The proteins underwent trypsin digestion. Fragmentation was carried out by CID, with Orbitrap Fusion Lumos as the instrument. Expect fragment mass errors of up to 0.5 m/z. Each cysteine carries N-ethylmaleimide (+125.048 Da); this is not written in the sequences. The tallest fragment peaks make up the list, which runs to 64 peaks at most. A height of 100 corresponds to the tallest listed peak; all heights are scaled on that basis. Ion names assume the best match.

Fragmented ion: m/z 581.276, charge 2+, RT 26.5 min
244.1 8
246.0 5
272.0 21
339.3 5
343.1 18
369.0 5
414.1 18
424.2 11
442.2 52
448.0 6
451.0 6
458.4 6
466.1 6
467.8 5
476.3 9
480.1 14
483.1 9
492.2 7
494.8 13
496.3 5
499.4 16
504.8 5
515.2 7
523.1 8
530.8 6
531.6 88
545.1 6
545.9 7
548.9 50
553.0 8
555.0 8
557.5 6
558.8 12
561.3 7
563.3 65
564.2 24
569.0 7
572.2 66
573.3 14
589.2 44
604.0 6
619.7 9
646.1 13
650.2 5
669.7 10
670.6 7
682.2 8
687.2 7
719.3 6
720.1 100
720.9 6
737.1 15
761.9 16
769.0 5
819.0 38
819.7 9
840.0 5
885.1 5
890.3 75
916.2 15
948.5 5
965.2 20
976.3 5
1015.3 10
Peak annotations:
ion	m/z
y4	492.2
y5 +P	589.2
y6 +M	720.1
y7 +V	819.0
y8 +A	890.3
b3 +DGV	272.0
b4 +A	343.1
b5 +V	442.2
b10	1015.3
b5-H2O	424.2
a3	244.1
a5	414.1
precursor-H2O²⁺	572.2
Call: DGVAVMPDTEK - firm
Modified residues: none
Chemical formula: C48H80N12O19S
Monoisotopic mass: 1160.5383 Da
Matched intensity: 43%
Bonds covered: 6 of 10
Neutral mass: 1160.537 Da